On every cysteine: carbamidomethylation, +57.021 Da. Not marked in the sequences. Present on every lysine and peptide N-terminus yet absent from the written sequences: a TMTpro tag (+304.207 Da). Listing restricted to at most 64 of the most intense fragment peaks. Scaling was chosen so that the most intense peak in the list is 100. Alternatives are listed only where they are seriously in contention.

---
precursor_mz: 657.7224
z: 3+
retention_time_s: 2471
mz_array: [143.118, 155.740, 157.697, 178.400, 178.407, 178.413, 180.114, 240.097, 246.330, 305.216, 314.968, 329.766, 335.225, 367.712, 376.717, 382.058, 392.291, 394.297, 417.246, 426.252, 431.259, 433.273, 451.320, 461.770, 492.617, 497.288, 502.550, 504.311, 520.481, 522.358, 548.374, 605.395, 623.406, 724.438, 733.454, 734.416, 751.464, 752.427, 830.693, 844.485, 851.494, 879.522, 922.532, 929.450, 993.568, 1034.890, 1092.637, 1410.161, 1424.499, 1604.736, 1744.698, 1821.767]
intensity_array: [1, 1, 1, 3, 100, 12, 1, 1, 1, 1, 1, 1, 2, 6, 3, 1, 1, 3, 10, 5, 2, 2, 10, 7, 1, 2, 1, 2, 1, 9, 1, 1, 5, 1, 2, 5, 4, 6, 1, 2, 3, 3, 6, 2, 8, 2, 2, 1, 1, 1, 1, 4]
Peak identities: 451.320 -> y1 | 522.358 -> y2 | 623.406 -> y3 | 751.464 -> y4 | 879.522 -> y5 | 433.273 -> b1 | 504.311 -> b2 | 752.427 -> b4 | 851.494 -> b5 | 922.532 -> b6 | 993.568 -> b7 | 1092.637 -> b8 | 605.395 -> y3-H2O | 733.454 -> y4-H2O | 431.259 -> y5-H2O 2+ | 305.216 -> tag ion
Putative peptide: QAFTVAAVQQTAK (almost certain)
Mods: only the fixed ones; Theoretical neutral mass: 1970.1446 Da; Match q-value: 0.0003; Source protein: TBC1 domain family member 1 (TBC1D1, Q86TI0); Protein positions: 369-381; Protein's organism: Homo sapiens; Observed mass: 1970.145 Da; Residues the ladder does not order: F3-T4

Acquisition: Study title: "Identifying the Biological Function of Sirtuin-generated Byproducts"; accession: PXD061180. Sample source (organism): Homo sapiens. The sample: strain: HCT116; material: cell lysate; extract: soluble fraction after 48-58 °C heat gradient; multiplexed treatments: water control, O-acetyl-ADP-ribose, ADP-ribose, nicotinamide, NAD, AMP (1 mM each). The digest was prepared with trypsin. Instrument: Orbitrap Fusion Lumos (fragmentation by HCD).